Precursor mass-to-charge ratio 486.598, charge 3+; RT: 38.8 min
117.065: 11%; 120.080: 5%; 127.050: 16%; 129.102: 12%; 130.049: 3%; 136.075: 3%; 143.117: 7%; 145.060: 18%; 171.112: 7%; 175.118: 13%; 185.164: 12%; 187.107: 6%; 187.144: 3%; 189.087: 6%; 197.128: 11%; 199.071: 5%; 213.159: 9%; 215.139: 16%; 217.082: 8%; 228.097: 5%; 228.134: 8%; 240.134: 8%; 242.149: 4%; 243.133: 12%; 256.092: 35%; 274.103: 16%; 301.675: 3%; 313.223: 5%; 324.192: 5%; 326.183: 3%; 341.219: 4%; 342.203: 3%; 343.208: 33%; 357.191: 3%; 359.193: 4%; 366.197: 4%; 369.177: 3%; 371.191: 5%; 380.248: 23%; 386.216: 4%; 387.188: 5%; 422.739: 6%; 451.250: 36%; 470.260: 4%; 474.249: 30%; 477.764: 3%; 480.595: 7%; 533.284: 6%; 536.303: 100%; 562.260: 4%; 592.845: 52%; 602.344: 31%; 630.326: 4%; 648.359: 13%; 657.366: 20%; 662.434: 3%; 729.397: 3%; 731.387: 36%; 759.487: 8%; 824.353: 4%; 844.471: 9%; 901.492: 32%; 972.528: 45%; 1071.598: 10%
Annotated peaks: 175.118 -> y1 +R, 343.208 -> y3 +PA, 474.249 -> y4 +M, 602.344 -> y5 +K, 301.675 -> y5 2+, 731.387 -> y6 +E, 366.197 -> y6 2+, 844.471 -> y7 +L, 422.739 -> y7 2+, 901.492 -> y8 +G, 451.250 -> y8 2+, 972.528 -> y9 +A, 1071.598 -> y10 +V, 536.303 -> y10 2+, 592.845 -> y11 2+ +I, 657.366 -> y12 2+ +E, 145.060 -> b2 +GS, 274.103 -> b3 +E, 387.188 -> b4 +I, 326.183 -> y3-NH3, 357.191 -> y6-H2O 2+, 477.764 -> y9-H2O 2+, 648.359 -> y12-H2O 2+, 127.050 -> b2-H2O, 256.092 -> b3-H2O, 369.177 -> b4-H2O, 117.065 -> a2, 359.193 -> a4, 480.595 -> precursor-H2O 3+, 729.397 -> precursor 2+, 143.117 -> int(VA-CO), 171.112 -> int(VA), 185.164 -> int(IV-CO), 189.087 -> int(SE-CO), 199.071 -> int(SE-H2O), 213.159 -> int(IV), 215.139 -> int(EI-CO), 217.082 -> int(SE), 228.134 -> int(VAG), 242.149 -> int(AGL), 243.133 -> int(EI), 324.192 -> int(EIV-H2O), 341.219 -> int(IVAG), 342.203 -> int(EIV), 371.191 -> int(AGLE)
First choice: GSEIVAGLEKMPAR - very high
Formula: C62H108N18O20S
Intensity explained: 85%
Backbone bonds with an ion: 11 of 13
From protein: Progranulin (GRN, P28799)
Location: 419-432
Neutral mass: 1456.772 Da
Order not fixed by the main ion series: G1-S2, P12-A13

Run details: Origin (species): Homo sapiens. The study asks whether N-terminal cysteine proteins are acetylated by NatA or oxidised by the oxygen-sensing enzyme ADO. Here, FLAG-tagged JunB was immunoprecipitated from ADO knockout HAP1 cells treated with control siRNA or siRNA against NAA10 or NAA20, with two biological replicates each. The JunB N-terminal acetylation status was then determined by LC-MS/MS. The proteins had been digested by trypsin. These are HCD spectra acquired on Orbitrap Eclipse.